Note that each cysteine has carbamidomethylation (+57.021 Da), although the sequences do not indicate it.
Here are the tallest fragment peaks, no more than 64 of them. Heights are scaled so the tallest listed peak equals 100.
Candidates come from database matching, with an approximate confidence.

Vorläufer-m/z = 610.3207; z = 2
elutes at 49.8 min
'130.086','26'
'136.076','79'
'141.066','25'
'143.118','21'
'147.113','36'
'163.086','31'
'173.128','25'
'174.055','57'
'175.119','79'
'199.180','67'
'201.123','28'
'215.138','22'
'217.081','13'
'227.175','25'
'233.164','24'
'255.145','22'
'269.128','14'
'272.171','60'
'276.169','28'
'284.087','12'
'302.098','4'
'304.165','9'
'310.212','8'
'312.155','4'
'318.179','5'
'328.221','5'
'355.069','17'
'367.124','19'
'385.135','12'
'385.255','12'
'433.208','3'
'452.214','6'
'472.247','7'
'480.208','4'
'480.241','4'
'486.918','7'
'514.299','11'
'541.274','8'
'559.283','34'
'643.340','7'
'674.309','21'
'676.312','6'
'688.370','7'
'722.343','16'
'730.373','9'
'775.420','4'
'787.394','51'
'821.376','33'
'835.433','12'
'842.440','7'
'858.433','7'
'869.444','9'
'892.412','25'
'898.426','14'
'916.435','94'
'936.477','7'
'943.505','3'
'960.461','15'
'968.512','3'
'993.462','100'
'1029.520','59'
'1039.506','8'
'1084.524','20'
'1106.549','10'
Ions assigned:
| m/z | ion |
|---|---|
| 175.119 | y1 +R |
| 272.171 | y2 +P |
| 472.247 | y4 +AE |
| 559.283 | y5 +S |
| 674.309 | y6 +D |
| 821.376 | y7 +F |
| 892.412 | y8 +A |
| 993.462 | y9 +T |
| 1106.549 | y10 +I |
| 227.175 | b2 +II |
| 328.221 | b3 +T |
| 255.145 | y2-NH3 |
| 541.274 | y5-H2O |
| 310.212 | b3-H2O |
| 643.340 | b6-H2O |
| 730.373 | b7-H2O |
| 199.180 | a2 |
Proposed peptide: IITAFDSAEPR
Chance of being right: 99%
Mods: none; Formula: C54H86N14O18; Theoretical neutral mass: 1218.6245 Da; Error: +2.0 ppm; Matched intensity: 37%; Bonds covered: 9 of 10

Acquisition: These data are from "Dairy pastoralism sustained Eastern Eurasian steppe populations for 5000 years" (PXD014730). Experimental condition: organism: Homo sapiens (ancient); material: dental calculus; extract: demineralized, SP3 protein extraction. Digestion of the proteins employed trypsin. Spectra were acquired on Q Exactive.